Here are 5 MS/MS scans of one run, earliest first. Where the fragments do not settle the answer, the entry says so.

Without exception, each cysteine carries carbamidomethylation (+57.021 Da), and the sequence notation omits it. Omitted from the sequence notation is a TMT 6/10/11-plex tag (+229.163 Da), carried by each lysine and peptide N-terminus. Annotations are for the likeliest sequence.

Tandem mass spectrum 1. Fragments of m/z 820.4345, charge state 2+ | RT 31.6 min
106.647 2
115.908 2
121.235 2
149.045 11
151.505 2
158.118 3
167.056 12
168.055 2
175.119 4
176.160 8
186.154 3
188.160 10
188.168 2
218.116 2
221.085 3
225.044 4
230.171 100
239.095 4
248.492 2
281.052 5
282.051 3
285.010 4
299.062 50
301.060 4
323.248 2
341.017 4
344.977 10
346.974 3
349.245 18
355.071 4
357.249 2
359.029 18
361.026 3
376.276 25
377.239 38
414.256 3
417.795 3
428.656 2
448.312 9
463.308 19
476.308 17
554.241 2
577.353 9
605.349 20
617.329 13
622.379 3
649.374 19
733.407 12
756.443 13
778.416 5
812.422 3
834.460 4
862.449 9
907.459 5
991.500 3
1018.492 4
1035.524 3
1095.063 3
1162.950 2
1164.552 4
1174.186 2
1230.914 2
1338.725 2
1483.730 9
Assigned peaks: 230.171 is tag ion, 349.245 is a1, 376.276 is y1, 377.239 is b1, 448.312 is a2, 463.308 is y2, 476.308 is b2, 577.353 is a3, 605.349 is b3, 649.374 is y4, 733.407 is b4, 778.416 is y5, 834.460 is a5, 862.449 is b5, 907.459 is y6, 991.500 is b6, 1018.492 is y7-17, 1035.524 is y7, 1164.552 is y8
Peptide: FVEQEEGESK
Certainty: confident, 99%
Alternative assignments: nothing close
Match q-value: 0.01 | Protein match: C->U-editing enzyme APOBEC-2 (Apobec2, Q9WV35) | Neutral mass: 1638.854 Da | Residues the ladder does not order: G7-E8

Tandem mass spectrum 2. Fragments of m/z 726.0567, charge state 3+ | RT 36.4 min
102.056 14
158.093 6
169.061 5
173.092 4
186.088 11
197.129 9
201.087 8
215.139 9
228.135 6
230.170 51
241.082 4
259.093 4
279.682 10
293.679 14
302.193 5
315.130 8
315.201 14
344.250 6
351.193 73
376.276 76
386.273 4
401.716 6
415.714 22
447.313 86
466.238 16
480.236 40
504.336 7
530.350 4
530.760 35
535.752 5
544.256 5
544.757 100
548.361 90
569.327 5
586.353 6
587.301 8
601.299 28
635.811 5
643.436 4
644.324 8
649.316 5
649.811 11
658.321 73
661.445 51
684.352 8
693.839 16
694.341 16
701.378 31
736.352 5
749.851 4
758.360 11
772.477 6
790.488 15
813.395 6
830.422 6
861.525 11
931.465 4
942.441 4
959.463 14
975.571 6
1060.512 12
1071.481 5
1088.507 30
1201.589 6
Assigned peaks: 102.056 is imm. E, 158.093 is internal NA-28, 173.092 is internal TA, 186.088 is internal NA, 197.129 is internal LT-18, 201.087 is internal AE, 215.139 is internal LT, 228.135 is internal IN, 230.170 is tag ion, 241.082 is internal EE-18, 259.093 is internal EE, 293.679 is b3^2, 315.130 is internal NAE, 351.193 is b4^2, 376.276 is y1, 386.273 is b1, 415.714 is b5^2, 447.313 is y2, 480.236 is b6^2, 530.350 is y3-18, 535.752 is b7-18^2, 544.757 is b7^2, 548.361 is y3, 569.327 is b3-17, 586.353 is b3, 601.299 is b8^2, 643.436 is y4-18, 649.316 is b9-18^2, 649.811 is b9-17^2, 658.321 is b9^2, 661.445 is y4, 684.352 is b4-17, 693.839 is b10^2, 694.341 is b10^2 M+1, 701.378 is b4, 749.851 is b11-17^2, 758.360 is b11^2, 772.477 is y5-18, 790.488 is y5, 813.395 is b5-17, 830.422 is b5, 861.525 is y6, 931.465 is a6, 942.441 is b6-17, 959.463 is b6, 975.571 is y7, 1060.512 is a7, 1071.481 is b7-17, 1088.507 is b7, 1201.589 is b8
Peptide: RAEDEEEINAELTAK
Certainty: confident, 99%
Alternative assignments: nothing close
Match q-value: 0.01 | Neutral mass: 2175.148 Da | Residues the ladder does not order: A2-E3

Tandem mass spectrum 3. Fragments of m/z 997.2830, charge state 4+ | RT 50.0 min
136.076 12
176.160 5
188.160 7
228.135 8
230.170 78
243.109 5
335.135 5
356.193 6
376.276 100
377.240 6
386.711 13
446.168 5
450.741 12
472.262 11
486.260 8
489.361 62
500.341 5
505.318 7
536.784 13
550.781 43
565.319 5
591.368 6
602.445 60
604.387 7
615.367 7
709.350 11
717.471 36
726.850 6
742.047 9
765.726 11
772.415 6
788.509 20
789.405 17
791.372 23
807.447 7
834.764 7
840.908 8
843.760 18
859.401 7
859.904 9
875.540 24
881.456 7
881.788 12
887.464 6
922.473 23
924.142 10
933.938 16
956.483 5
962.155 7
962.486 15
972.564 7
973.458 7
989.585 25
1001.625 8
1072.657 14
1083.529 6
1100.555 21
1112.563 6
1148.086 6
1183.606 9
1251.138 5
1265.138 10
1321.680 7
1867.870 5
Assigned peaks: 136.076 is imm. Y, 228.135 is internal NL, 230.170 is tag ion, 243.109 is internal QN, 356.193 is internal LQN, 376.276 is y1, 386.711 is b4^2, 450.741 is b5^2, 486.260 is b6^2, 489.361 is y2, 500.341 is internal KAA, 550.781 is b7^2, 602.445 is y3, 615.367 is internal ADKA, 717.471 is y4, 726.850 is b11^2, 742.047 is b16^3, 765.726 is b17^3, 772.415 is b4, 788.509 is y5, 789.405 is b18^3, 791.372 is b12^2, 840.908 is b13^2, 843.760 is b19^3, 875.540 is y6, 881.456 is b20^3, 881.788 is b20^3 M+1, 924.142 is b21^3, 933.938 is b15^2, 962.155 is b22^3, 962.486 is b22^3 M+1, 972.564 is y7-17, 989.585 is y7, 1083.529 is b7-17, 1100.555 is b7, 1112.563 is b16^2, 1148.086 is b17^2, 1183.606 is b18^2, 1265.138 is b19^2, 1321.680 is b20^2
Peptide: QREEQAEPD[Dehydrated]GTEVADKAAYLQNLNSADLLK
Certainty: leaning, 75%
Alternative assignments: QREEQAEPDGT[Dehydrated]EVADKAAYLQNLNSADLLK, doubtful, 10%; anything else, doubtful, 15%
Localization is not certain.
Protein match: Myosin-1 (Myh1, Q5SX40) | Neutral mass: 3985.103 Da

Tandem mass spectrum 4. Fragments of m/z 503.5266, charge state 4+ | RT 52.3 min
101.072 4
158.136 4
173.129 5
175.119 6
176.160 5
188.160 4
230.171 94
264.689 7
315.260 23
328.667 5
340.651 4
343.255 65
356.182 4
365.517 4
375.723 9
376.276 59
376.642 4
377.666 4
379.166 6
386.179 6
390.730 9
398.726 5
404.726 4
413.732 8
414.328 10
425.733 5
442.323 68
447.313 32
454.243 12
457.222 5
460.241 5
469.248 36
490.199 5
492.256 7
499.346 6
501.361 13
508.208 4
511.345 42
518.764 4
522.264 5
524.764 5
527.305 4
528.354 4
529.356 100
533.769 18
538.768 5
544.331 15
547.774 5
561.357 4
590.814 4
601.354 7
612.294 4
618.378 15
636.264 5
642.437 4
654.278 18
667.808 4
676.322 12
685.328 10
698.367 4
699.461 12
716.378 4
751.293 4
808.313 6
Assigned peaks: nothing assigned
Peptide: no confident match
Neutral mass: 2010.077 Da

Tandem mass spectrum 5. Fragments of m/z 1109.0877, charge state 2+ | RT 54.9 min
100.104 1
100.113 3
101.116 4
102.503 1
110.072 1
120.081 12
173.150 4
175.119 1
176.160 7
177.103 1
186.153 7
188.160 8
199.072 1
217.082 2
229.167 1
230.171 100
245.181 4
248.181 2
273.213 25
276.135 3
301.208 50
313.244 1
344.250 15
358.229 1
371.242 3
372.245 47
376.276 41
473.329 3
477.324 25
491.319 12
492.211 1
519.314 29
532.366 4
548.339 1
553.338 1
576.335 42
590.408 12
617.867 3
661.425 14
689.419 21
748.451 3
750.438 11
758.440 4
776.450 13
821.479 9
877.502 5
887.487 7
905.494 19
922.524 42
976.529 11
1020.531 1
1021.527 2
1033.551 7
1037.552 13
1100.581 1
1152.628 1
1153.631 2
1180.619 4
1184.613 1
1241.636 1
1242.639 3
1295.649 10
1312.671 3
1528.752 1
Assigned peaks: 120.081 is imm. F, 199.072 is internal SE-18, 217.082 is internal SE, 230.171 is tag ion, 273.213 is a1, 276.135 is internal AFG, 301.208 is b1, 344.250 is a2, 372.245 is b2, 376.276 is y1, 477.324 is y2, 491.319 is a3, 519.314 is b3, 548.339 is a4, 576.335 is b4, 590.408 is y3, 661.425 is a5, 689.419 is b5, 748.451 is a6, 750.438 is y4, 758.440 is b6-18, 776.450 is b6, 821.479 is y5, 877.502 is a7, 887.487 is b7-18, 905.494 is b7, 922.524 is y6, 976.529 is b8, 1020.531 is y7-17, 1033.551 is b9, 1037.552 is y7, 1100.581 is prec-17^2, 1152.628 is a10, 1180.619 is b10, 1184.613 is y8, 1241.636 is y9, 1295.649 is b11, 1312.671 is y10, 1528.752 is y12
Peptide: AAFGLSEAGFN[Deamidated]TACLTK
Certainty: confident, 99%
Alternative assignments: nothing close
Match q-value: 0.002 | Protein match: Succinate dehydrogenase [ubiquinone] flavoprotein subunit, mitochondrial (Sdha, Q8K2B3) | Neutral mass: 2216.161 Da | Residues the ladder does not order: none

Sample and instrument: organism=Mus musculus. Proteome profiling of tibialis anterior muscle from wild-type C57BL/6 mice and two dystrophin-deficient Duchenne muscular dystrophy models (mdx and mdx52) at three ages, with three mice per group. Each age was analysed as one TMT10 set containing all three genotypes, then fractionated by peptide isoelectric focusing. Sample conditions: strain: C57BL/6 background; material: tibialis anterior muscle; health: mixed: healthy and Duchenne muscular dystrophy models; time: 80 weeks of age; multiplexed genotypes: wild type, mdx, mdx52 (3 mice each); fraction: IEF fraction 28. The proteins had been digested by trypsin. Spectra were acquired by HCD fragmentation; the instrument was Q Exactive.